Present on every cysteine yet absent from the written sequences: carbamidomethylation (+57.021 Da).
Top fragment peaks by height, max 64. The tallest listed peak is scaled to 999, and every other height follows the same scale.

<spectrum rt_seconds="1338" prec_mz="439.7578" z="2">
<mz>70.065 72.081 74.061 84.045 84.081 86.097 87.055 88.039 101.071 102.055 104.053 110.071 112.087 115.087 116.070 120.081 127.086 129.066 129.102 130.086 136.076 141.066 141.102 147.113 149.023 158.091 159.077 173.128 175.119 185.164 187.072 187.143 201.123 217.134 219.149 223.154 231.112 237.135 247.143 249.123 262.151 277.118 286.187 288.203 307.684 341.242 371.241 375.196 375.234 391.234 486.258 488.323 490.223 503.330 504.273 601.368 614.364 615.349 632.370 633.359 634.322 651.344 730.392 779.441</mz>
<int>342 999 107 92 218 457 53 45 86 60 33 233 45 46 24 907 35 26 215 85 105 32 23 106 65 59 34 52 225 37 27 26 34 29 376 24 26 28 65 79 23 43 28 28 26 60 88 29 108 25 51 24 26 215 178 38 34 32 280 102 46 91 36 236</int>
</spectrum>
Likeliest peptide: VFESLRK [highly likely]
PTMs: none | Theoretical neutral mass: 877.5022 Da | Observed mass: 877.501 Da | Residues the ladder does not order: S4-R6
Explained peaks: {"immonium V": 72.081, "immonium E-H2O": 84.045, "immonium K-NH3": 84.081, "immonium L/I": 86.097, "immonium E": 102.055, "immonium R-NH3": 112.087, "immonium F": 120.081, "y1-H2O": 129.102, "y1-NH3": 130.086, "y1": 147.113, "int(SL-CO)": 173.128, "int(SL)": 201.123, "a2": 219.149, "b2": 247.143, "int(FE-CO)": 249.123, "int(FE)": 277.118, "y2-NH3": 286.187, "y5-H2O 2+": 307.684, "y4": 503.330, "y5-H2O": 614.364, "y5-NH3": 615.349, "y5": 632.370, "y6": 779.441}

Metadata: Sampled organism(s): Schistosoma mansoni. Proteins were cut into peptides with trypsin.